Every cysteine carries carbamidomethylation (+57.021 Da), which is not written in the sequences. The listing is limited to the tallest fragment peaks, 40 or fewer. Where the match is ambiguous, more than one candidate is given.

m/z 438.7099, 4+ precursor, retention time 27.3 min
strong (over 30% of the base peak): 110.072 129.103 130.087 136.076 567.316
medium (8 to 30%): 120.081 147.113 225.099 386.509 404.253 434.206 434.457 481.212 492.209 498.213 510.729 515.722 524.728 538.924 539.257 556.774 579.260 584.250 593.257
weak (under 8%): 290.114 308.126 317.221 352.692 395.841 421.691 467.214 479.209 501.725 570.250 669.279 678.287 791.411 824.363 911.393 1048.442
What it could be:
#1 HSGSDRSSFSHYSGLK - secure, 99%
Modified residues: none; Molecular formula: C74H110N24O26; Precursor error: +4.7 ppm; Intensity explained: 84%; Source protein: SERPINE1 mRNA-binding protein 1 (SERBP1, Q8NC51); Taxon: Homo sapiens; Observed mass: 1750.810 Da; Order taken from the database: G3-R6, S7-F9
Ion assignments:
110.072  immonium H
120.081  immonium F
129.103  y1-H2O
130.087  y1-NH3
136.076  immonium Y
147.113  y1
225.099  b2
290.114  YSG-H2O internal
308.126  YSG internal
317.221  y3
352.692  y6++
395.841  b11+++
404.253  y4
434.206  parent-H2O++++
434.457  parent-NH3++++
479.209  b13+++
481.212  b9++
498.213  b14+++
515.722  b10-H2O++
524.728  b10++
538.924  y15+++
539.257  y15+++ 13C
556.774  y10++
567.316  y5
584.250  b11-H2O++
593.257  b11++
791.411  y7
1048.442  b10

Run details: The sample under study is from Homo sapiens. Protein digestion was performed with trypsin. Fragmentation was done with HCD.